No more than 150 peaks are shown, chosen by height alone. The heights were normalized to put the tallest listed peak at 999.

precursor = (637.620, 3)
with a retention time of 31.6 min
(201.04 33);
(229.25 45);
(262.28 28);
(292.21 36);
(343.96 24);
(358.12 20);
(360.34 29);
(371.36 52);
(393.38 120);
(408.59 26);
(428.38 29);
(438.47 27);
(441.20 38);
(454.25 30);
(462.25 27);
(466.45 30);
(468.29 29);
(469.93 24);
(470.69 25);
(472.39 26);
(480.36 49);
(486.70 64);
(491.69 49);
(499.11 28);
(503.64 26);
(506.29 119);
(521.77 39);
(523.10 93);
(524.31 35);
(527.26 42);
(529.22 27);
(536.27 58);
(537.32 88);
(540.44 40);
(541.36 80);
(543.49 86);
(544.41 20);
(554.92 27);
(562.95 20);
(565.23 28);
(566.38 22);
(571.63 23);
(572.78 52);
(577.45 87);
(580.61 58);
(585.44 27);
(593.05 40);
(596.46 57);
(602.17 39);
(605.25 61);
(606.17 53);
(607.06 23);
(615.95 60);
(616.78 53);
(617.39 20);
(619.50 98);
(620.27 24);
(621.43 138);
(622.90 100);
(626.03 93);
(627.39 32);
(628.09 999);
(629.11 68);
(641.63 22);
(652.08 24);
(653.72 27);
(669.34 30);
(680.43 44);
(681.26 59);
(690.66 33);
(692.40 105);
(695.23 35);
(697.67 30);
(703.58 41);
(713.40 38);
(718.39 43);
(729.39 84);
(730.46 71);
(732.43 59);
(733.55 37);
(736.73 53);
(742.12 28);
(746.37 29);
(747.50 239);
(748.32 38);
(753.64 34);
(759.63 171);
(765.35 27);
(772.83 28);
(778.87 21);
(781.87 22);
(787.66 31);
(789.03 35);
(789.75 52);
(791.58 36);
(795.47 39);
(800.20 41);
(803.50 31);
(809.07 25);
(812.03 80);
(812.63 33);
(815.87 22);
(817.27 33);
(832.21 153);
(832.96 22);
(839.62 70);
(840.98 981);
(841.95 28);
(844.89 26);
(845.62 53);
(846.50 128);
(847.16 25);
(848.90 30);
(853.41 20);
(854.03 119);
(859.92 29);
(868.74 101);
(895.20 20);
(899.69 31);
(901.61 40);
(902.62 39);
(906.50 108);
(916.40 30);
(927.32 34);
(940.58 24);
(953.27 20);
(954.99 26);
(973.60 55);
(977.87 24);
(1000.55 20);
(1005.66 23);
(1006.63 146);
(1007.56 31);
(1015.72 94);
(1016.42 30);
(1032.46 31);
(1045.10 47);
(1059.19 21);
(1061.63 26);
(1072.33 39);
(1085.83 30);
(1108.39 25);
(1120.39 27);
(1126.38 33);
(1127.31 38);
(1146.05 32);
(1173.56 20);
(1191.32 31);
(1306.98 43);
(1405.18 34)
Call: VMYEHPEADFADLAM[Oxidation]R
Estimated confidence: 99%
Lower-ranked matches: none close
Mods: oxidation on M15; Elemental formula: C83H123N21O27S2; Matched intensity: 23%; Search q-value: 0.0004; Termini: one end was not made by the enzyme; Residues whose order the peaks leave open: H5-F10, A14-M15
Ion assignments:
- 840.98: y14²⁺
- 759.63: y13²⁺
- 621.43: y5
- 393.38: y3
- 506.29: y4
- 906.50: y15²⁺
- 692.40: y6
- 868.74: b15²⁺
- 523.10: b4
- 729.39: a6

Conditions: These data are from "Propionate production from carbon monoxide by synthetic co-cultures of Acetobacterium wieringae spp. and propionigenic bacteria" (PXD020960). Species listed for the study: Acetobacterium wieringae and Anaerotignum neopropionicum DSM 3847. Sample conditions: strain: Acetobacterium wieringae strain JM + Anaerotignum neopropionicum DSM 3847; material: cell pellet; treatment: carbon monoxide with 20 mM acetate; medium: basal medium with 1 mM formate, 0.1 g/L yeast extract, 20 mM acetate, CO/N2/CO2 (50:30:20) headspace; time: day 15; extract: SDS lysate, in-gel trypsin digest; fraction: gel slice 1. Peptides were produced with trypsin as the protease. Measured on LTQ Orbitrap (CID). Fragment m/z values are accurate only to about 0.5.